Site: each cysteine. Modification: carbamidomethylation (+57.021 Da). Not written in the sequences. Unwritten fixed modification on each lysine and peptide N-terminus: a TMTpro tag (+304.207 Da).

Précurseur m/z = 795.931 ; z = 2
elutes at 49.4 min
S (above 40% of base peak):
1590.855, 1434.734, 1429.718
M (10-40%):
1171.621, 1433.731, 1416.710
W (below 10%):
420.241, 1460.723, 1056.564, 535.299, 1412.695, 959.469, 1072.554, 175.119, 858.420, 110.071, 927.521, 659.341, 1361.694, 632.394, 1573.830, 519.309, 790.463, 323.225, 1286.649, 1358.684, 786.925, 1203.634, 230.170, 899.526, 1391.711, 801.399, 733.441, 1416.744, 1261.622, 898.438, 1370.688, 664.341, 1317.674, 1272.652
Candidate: DVLTGHEFNVR
Match confidence: firm
Molecular formula: C64[13C]7H112N18[15N]2O21
Calculated monoisotopic mass: 1589.8486 Da
Share of listed intensity explained: 52%
Bond coverage: 10 of 10
Source protein: Glycerol-3-phosphate dehydrogenase, mitochondrial (Gpd2, P35571)
Order not fixed by the main ion series: none
Matched peaks: immonium H (110.07) | y1 (175.12) | b1 (420.24) | b2 (519.31) | y4 (535.30) | b3 (632.39) | b9²⁺ (659.34) | y5 (664.34) | b4 (733.44) | parent-H2O²⁺ (786.93) | b5 (790.46) | y6 (801.40) | y7 (858.42) | a6 (899.53) | b6 (927.52) | y8 (959.47) | b7 (1056.56) | y9 (1072.55) | y10 (1171.62) | b8 (1203.63) | b9 (1317.67) | b10 (1416.74) | parent (1590.86)

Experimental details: Organism of origin: Rattus norvegicus. Sample details: material: hippocampus; time: young adult (8 weeks old at start); tmt mix: ethanol gavage and water gavage rats; fraction: 21. Protein digestion was performed with trypsin. Instrument for these spectra: Q Exactive HF.